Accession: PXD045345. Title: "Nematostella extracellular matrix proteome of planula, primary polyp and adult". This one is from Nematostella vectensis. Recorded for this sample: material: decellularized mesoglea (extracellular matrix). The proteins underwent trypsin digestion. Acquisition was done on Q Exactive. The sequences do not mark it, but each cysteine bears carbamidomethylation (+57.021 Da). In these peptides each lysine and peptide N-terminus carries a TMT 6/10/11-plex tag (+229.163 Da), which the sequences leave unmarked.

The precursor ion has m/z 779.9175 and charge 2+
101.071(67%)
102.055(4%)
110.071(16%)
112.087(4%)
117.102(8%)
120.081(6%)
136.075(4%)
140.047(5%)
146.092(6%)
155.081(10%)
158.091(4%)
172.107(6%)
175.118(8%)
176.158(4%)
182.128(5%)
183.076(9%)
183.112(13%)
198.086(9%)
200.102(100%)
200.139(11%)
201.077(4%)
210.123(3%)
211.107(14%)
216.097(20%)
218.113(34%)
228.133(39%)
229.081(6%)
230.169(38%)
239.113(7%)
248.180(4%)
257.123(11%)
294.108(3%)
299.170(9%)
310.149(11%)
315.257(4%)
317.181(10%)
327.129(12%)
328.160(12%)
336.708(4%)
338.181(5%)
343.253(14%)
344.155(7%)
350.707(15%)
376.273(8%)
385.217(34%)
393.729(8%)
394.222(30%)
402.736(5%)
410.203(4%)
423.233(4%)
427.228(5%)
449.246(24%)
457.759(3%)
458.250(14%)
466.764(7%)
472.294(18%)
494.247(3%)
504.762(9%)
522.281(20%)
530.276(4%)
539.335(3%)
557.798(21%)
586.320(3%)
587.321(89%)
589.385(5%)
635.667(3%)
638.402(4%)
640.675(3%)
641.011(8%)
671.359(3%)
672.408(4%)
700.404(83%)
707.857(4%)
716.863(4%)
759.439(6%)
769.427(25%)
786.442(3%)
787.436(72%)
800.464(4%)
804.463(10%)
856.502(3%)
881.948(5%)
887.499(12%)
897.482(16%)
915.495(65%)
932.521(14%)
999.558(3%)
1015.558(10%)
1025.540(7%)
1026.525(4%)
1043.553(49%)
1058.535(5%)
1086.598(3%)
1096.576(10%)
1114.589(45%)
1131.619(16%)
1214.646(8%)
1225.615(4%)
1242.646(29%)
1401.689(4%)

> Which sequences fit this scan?
IEDLSQQAQVQA
P(correct): 0.99

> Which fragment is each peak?
101.071: immonium Q
102.055: immonium E
200.102: y2-H2O
218.113: y2
230.169: intact tag
299.170: y3-H2O
315.257: a1
317.181: y3
328.160: internal QQA
343.253: b1
344.155: internal SQQ
427.228: y4-H2O
472.294: b2
587.321: b3
672.408: a4
700.404: b4
759.439: a5
769.427: b5-H2O
787.436: b5
887.499: a6
897.482: b6-H2O
915.495: b6
1015.558: a7
1025.540: b7-H2O
1026.525: b7-NH3
1043.553: b7
1086.598: a8
1096.576: b8-H2O
1114.589: b8
1214.646: a9
1225.615: b9-NH3
1242.646: b9

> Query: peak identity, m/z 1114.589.
The ion b8 gives the peak at m/z 1114.589; it corresponds to the first 8 residues (IEDLSQQA), charge 1+.

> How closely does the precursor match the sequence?
Expected m/z 779.9173; deviation +0.2 ppm.

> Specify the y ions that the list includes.
y2 and y3.